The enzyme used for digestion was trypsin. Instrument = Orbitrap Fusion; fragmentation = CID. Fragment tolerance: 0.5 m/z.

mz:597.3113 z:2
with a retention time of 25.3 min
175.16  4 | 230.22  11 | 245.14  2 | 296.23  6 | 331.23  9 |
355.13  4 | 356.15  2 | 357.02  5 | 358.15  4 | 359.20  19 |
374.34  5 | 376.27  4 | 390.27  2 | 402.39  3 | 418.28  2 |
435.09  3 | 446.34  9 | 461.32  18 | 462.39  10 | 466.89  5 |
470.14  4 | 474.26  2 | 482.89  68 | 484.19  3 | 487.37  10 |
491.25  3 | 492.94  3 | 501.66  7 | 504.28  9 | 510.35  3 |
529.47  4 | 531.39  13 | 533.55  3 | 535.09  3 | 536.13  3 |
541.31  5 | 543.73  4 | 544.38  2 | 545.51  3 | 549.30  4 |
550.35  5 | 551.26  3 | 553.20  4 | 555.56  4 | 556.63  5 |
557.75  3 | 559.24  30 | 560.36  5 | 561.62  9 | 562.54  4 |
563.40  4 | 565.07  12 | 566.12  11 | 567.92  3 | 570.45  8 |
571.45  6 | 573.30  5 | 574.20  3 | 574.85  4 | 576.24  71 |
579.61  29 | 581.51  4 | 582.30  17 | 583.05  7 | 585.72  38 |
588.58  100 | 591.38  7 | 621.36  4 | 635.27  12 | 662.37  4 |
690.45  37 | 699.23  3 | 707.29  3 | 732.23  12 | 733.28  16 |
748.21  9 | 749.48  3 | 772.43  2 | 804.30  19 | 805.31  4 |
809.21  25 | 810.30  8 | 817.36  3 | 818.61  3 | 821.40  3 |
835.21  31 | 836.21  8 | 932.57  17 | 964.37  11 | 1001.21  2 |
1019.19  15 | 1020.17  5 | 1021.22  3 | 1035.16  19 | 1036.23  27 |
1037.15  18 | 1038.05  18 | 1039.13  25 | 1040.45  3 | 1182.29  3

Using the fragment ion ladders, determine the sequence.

The 2+ precursor ion, m/z 597.3113, has neutral mass 1192.608 Da.

y ladder, starting at 19.018 for water plus a proton, read from the C-terminus:
y1 175.16: +156.14 = R
y3 390.27: +215.11 = a gap, perhaps N + T, or Q + S
y4 504.28: +114.01 = N
y5 635.27: +130.99 = M
y6 748.21: +112.94 = L/I
y7 835.21: +87.00 = S
Delta mass, final y ion to intact peptide (MH+): 358.41 = E with the terminal +229.16

b ladder, read from the N-terminal end, beginning with a proton (1.007):
b1 359.20: +358.19 = E with the terminal +229.16
b2 446.34: +87.14 = S
b3 559.24: +112.90 = L/I
b4 690.45: +131.21 = M
b5 804.30: +113.85 = N
b6 932.57: +128.27 = Q
Last b ion to MH+ minus water: 243.03 = a gap, perhaps D + Q, or E + N, or G + W, or R + S

b 932.57 plus y 175.16 differs from the neutral mass plus two protons by 86.89 = S

The matched peptide reads [TMT6plex]-ESLMNQSR and has a calculated mass of 1192.607 Da. The mass differences alone cannot distinguish L from I.

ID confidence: very strong
Peak annotations: 175.16 [y1], 390.27 [y3], 504.28 [y4], 635.27 [y5], 748.21 [y6], 835.21 [y7], 359.20 [b1], 446.34 [b2], 559.24 [b3], 690.45 [b4], 804.30 [b5], 932.57 [b6], 245.14 [y2-NH3], 817.36 [y7-H2O], 541.31 [b3-H2O], 331.23 [a1], 531.39 [a3], 588.58 [precursor-H2O^2+], 560.36 [b3 isotope], 805.31 [b5 isotope], 836.21 [y7 isotope]